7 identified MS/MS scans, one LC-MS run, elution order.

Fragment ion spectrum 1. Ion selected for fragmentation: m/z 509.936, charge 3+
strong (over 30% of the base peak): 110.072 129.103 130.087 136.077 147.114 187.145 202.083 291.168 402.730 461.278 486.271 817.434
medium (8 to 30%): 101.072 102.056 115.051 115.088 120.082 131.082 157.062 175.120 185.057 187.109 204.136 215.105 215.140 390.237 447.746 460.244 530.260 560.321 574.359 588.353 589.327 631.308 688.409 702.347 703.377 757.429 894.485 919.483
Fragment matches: 147.114 is y1+ +K, 588.353 is y5+, 703.377 is y6+ +D, 215.140 is b2+ +TL, 486.271 is b4+ +RD, 129.103 is y1-H2O+, 130.087 is y1-NH3+, 187.145 is a2+, 101.072 is imm(Q)
Candidate: TLRDPQNDADRVK - 90%
Modified residues: none
Probably co-isolated: SNENLAVSGK [z=2] - 202.083 is b2+, 204.136 is y2+, 291.168 is y3+, 390.237 is y4+, 461.278 is y5+, 574.359 is y6+

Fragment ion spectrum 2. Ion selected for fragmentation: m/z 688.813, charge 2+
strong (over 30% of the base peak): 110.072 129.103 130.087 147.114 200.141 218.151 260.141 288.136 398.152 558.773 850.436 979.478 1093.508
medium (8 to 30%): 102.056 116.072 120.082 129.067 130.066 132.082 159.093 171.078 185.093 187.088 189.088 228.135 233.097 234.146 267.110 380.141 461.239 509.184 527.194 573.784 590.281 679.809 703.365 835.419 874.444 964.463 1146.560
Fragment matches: 147.114 is y1+ +K, 218.151 is y2+ +A, 461.239 is y5+ +GGE, 590.281 is y6+ +E, 703.365 is y7+ +L, 850.436 is y8+ +F, 979.478 is y9+ +E, 558.773 is y10++ +H, 398.152 is b3+ +EMH, 527.194 is b4+ +E, 129.103 is y1-H2O+, 130.087 is y1-NH3+, 200.141 is y2-H2O+, 380.141 is b3-H2O+, 509.184 is b4-H2O+, 102.056 is a1+, 233.097 is a2+, 679.809 is precursor-H2O++, 267.110 is internal HE, 110.072 is imm(H), 120.082 is imm(F)
Candidate: EMHEFLEGGEAK - 99%
Modified residues: none

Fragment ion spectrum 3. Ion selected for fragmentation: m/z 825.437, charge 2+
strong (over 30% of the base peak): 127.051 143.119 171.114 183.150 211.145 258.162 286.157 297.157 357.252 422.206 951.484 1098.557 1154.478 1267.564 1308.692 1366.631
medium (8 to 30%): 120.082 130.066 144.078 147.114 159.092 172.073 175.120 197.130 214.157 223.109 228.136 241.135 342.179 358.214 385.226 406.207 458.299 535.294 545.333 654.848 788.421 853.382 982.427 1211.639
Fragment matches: 147.114 is y1+ +K, 357.252 is y3+ +PI, 458.299 is y4+ +T, 545.333 is y5+ +S, 788.421 is y7+ +NE, 951.484 is y8+ +Y, 1098.557 is y9+ +F, 1211.639 is y10+ +L, 1308.692 is y11+ +P, 654.848 is y11++, 171.114 is b2+ +GL, 228.136 is b3+ +G, 342.179 is b4+ +N, 422.206 is b5-NH3+, 535.294 is b6-NH3+, 143.119 is a2+, 144.078 is internal GN-CO, 172.073 is internal GN, 183.150 is internal PL-CO, 211.145 is internal PL, 358.214 is internal PLF, 120.082 is imm(F)
Candidate: GLGNPLFYNESTPIK - 99%
Modified residues: none

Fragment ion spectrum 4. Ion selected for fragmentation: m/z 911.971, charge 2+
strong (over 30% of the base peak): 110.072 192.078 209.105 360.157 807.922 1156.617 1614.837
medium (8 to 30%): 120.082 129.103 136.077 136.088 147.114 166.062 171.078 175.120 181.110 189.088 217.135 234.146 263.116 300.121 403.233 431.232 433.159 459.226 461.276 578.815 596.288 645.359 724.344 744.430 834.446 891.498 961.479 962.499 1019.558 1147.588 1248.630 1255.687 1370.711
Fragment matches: 175.120 is y1+ +R, 403.233 is y3+ +VE, 645.359 is y5+ +LE, 744.430 is y6+ +V, 891.498 is y7+ +F, 1019.558 is y8+ +Q, 1156.617 is y9+ +H, 578.815 is y9++, 1255.687 is y10+ +V, 1370.711 is y11+ +D, 1614.837 is y13+ +PF, 807.922 is y13++, 209.105 is b2+ +AH, 181.110 is a2+, 360.157 is internal PFD, 459.226 is internal PFDV, 596.288 is internal PFDVH, 724.344 is internal PFDVHQ, 110.072 is imm(H), 120.082 is imm(F)
Candidate: AHPFDVHQFVLEVER - 99%
Modified residues: none

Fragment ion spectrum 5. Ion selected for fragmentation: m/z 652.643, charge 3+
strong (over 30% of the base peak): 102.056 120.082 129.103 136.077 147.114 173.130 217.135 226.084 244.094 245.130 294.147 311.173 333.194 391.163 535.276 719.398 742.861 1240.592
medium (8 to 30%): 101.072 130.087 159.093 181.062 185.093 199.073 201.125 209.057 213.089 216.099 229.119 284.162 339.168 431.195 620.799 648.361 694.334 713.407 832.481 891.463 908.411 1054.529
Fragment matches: 147.114 is y1+ +K, 333.194 is y2+ +W, 891.463 is y7+, 1054.529 is y8+ +Y, 1240.592 is y10+ +GE, 620.799 is y10++, 694.334 is y11++ +F, 742.861 is y12++ +P, 244.094 is b2+ +EN, 129.103 is y1-H2O+, 130.087 is y1-NH3+, 226.084 is b2-H2O+, 339.168 is b3-H2O+, 102.056 is a1+, 216.099 is a2+, 185.093 is internal DP-CO, 201.125 is internal LD-CO, 213.089 is internal DP, 217.135 is internal PF-CO, 229.119 is internal LD, 245.130 is internal PF, 431.195 is internal PFGE, 120.082 is imm(F), 136.077 is imm(Y), 159.093 is imm(W)
Candidate: ENLDPFGEYSDDKLWK - 99%
Modified residues: none

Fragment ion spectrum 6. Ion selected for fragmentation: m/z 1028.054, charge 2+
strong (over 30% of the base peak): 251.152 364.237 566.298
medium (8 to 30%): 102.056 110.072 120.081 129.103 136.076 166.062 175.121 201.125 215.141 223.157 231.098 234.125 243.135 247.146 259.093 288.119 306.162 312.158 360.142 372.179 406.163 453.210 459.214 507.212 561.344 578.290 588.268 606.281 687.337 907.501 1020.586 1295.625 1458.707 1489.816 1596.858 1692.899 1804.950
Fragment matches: 561.344 is y5+, 907.501 is y9+, 1020.586 is y10+ +L, 1489.816 is y14+, 1804.950 is y17+ +LSD, 251.152 is b2+ +LH, 364.237 is b3+ +L, 566.298 is b5+ +SD, 129.103 is y1-H2O+, 223.157 is a2+, 201.125 is internal LS, 453.210 is internal HLSD, 110.072 is imm(H), 120.081 is imm(F)
Candidate: LHLSDPSWVLGSTTGPFIK - 90%
Modified residues: none

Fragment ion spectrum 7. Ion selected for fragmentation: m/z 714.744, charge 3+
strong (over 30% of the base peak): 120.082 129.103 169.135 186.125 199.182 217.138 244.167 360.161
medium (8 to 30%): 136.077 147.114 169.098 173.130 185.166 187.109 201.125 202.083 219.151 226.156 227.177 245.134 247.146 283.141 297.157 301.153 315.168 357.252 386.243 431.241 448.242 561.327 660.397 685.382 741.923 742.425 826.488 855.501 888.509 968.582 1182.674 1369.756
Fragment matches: 147.114 is y1+ +K, 244.167 is y2+ +P, 357.252 is y3+ +L, 826.488 is y7+, 1369.756 is y13+, 685.382 is y13++, 741.923 is y14++ +I, 201.125 is b2+ +LS, 315.168 is b3+ +N, 129.103 is y1-H2O+, 226.156 is y2-H2O+, 297.157 is b3-H2O+, 173.130 is a2+, 283.141 is internal SNV-H2O, 301.153 is internal SNV, 120.082 is imm(F), 742.425 is y14++ iso1
Candidate: LSNVFVIGTEAGKPWVSLPK - 90%
Modified residues: none
Probably co-isolated: LMDVIEAANILPK [z=2] - 245.134 is b2+, 360.161 is b3+, 855.501 is y8+, 968.582 is y9+, 1182.674 is y11+

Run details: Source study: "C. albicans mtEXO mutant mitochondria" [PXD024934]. The sample derives from Candida albicans. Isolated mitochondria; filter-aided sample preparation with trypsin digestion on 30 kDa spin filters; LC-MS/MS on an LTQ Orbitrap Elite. Experimental condition: material: isolated mitochondria; extract: FASP trypsin digest. Digestion of the proteins employed trypsin. Instrument used: LTQ Orbitrap Elite. Fragmentation used: HCD.